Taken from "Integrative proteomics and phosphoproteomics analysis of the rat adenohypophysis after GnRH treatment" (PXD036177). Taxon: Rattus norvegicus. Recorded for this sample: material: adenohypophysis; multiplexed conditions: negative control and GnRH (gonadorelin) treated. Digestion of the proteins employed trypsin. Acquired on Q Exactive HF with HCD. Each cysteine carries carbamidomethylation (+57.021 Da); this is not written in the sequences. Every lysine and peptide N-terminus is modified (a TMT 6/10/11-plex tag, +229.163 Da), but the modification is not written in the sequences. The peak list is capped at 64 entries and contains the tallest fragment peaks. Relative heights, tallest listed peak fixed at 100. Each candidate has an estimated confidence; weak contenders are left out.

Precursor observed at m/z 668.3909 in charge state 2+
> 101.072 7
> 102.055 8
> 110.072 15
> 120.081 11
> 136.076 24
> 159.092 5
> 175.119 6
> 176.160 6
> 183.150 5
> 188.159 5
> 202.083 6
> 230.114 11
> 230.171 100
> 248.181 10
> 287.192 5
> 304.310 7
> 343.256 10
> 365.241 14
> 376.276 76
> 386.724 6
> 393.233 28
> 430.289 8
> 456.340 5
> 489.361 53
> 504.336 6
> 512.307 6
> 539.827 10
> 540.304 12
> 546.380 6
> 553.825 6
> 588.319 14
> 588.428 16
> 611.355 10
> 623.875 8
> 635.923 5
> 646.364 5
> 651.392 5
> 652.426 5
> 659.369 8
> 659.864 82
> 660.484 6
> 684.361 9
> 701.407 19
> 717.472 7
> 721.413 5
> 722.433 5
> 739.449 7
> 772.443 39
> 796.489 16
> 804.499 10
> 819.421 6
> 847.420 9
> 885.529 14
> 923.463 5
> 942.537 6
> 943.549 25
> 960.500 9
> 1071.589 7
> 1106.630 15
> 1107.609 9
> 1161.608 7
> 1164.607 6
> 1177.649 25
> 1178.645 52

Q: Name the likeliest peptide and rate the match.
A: YFGSYLK
Chance of being right: 99%

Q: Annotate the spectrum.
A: 120.08 [immonium F] | 136.08 [immonium Y] | 230.17 [intact tag] | 365.24 [a1] | 376.28 [y1] | 393.23 [b1] | 489.36 [y2] | 512.31 [a2] | 540.30 [b2] | 652.43 [y3] | 684.36 [b4] | 722.43 [y4-NH3] | 739.45 [y4] | 819.42 [a5] | 847.42 [b5] | 943.55 [y6] | 960.50 [b6]

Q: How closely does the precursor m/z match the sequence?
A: Calc. m/z 668.3893, error +2.4 ppm.

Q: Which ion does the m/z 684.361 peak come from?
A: m/z 684.361, ion b4, the first 4 residues (YFGS), charge 1+.

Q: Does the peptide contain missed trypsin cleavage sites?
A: Missed sites: 0.